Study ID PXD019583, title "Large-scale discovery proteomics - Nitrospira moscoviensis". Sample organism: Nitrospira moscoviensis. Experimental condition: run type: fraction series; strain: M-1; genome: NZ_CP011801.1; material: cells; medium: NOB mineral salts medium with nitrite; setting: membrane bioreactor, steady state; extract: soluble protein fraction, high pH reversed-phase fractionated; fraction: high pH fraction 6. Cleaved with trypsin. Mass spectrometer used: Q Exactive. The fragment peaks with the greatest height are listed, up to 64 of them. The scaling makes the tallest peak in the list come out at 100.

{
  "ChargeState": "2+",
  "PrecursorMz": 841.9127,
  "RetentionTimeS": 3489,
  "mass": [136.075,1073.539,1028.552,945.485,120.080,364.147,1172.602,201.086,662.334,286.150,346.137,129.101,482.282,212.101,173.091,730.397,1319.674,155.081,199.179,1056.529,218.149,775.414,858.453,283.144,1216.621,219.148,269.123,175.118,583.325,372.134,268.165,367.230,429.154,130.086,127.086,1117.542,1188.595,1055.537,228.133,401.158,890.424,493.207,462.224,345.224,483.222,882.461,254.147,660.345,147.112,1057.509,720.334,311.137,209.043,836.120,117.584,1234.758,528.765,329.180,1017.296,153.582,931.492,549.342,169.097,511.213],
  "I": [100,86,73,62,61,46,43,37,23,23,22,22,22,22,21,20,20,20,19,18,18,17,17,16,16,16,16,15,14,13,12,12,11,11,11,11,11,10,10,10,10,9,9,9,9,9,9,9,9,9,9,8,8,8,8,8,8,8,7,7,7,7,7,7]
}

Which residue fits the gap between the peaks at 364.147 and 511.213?
The gap equals 147.066 and corresponds to phenylalanine (F), which has a residue mass of 147.068.

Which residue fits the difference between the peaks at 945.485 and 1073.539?
The residue matching the gap of 128.054 is glutamine (Q), residue mass 128.059.

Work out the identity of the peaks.
m/z 175.118: y(1) +R
m/z 345.224: y(3) +GL
m/z 482.282: y(4) +H
m/z 583.325: y(5) +T
m/z 730.397: y(6) +F
m/z 858.453: y(7) +Q
m/z 945.485: y(8) +S
m/z 1073.539: y(9) +Q
m/z 1172.602: y(10) +V
m/z 1319.674: y(11) +F
m/z 660.345: y(11)²⁺
m/z 201.086: b(2) +EA
m/z 364.147: b(3) +Y
m/z 511.213: b(4) +F
m/z 1055.537: y(9)-H2O
m/z 1056.529: y(9)-NH3
m/z 528.765: y(9)-NH3²⁺
m/z 346.137: b(3)-H2O
m/z 493.207: b(4)-H2O
m/z 720.334: b(6)-H2O
m/z 173.091: a(2)
m/z 483.222: a(4)
m/z 228.133: internal VQ
m/z 283.144: internal YF-CO
m/z 311.137: internal YF
m/z 120.080: imm(F)
m/z 136.075: imm(Y)

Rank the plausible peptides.
EAYFVQSQFTHGLR (prob. 0.99)